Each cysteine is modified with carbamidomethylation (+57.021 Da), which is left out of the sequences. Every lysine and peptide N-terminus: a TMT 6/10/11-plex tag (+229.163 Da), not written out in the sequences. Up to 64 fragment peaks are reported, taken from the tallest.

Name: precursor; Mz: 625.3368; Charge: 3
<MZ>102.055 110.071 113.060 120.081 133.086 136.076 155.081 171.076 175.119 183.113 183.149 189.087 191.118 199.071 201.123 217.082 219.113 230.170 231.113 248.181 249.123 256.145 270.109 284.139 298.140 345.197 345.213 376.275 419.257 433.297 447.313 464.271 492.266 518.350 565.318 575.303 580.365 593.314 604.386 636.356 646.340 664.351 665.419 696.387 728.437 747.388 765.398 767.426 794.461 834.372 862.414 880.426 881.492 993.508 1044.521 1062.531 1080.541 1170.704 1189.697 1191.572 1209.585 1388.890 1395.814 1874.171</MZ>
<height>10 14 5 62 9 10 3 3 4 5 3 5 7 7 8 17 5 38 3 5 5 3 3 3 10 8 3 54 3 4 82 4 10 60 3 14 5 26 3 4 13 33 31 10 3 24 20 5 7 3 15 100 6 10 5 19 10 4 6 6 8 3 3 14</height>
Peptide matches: {"DFTATDLSEFAAK": "99%"}
Modifications: only the fixed ones | Precursor mass error: +0.6 ppm | Matched intensity: 83% | Bond coverage: 12 of 12 | Protein match: 3-ketoacyl-CoA thiolase, mitochondrial (ACAA2, P42765) | Position in protein: 26-38 | Organism: Homo sapiens | Observed mass: 1872.989 Da | Order not fixed by the main ion series: none
Assigned peaks: [(376.275, "y1"), (447.313, "y2"), (518.350, "y3"), (665.419, "y4"), (794.461, "y5"), (881.492, "y6"), (345.197, "b1"), (492.266, "b2"), (593.314, "b3"), (664.351, "b4"), (765.398, "b5"), (880.426, "b6"), (993.508, "b7"), (1080.541, "b8"), (1209.585, "b9"), (575.303, "b3-H2O"), (646.340, "b4-H2O"), (747.388, "b5-H2O"), (862.414, "b6-H2O"), (1062.531, "b8-H2O"), (1191.572, "b9-H2O"), (464.271, "a2"), (565.318, "a3"), (636.356, "a4"), (183.113, "int(LS-H2O)"), (189.087, "int(TD-CO)"), (191.118, "int(FA-CO)"), (199.071, "int(TD-H2O)"), (201.123, "int(LS)"), (217.082, "int(TD)"), (219.113, "int(FA)"), (231.113, "int(FT-H2O)"), (249.123, "int(FT)"), (102.055, "imm(E)"), (120.081, "imm(F)"), (230.170, "tag ion")]

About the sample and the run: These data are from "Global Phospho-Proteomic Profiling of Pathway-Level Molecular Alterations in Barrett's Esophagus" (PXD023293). In terms of species, the sample is from Homo sapiens. Recorded for this sample: material: esophageal biopsy; multiplexed: Barrett's esophagus, paired adjacent normal and non-Barrett's control biopsies. Proteins were digested with trypsin. The peptides were measured on Q Exactive HF-X. The software merged each recognised isotope cluster into one peak at charge 1.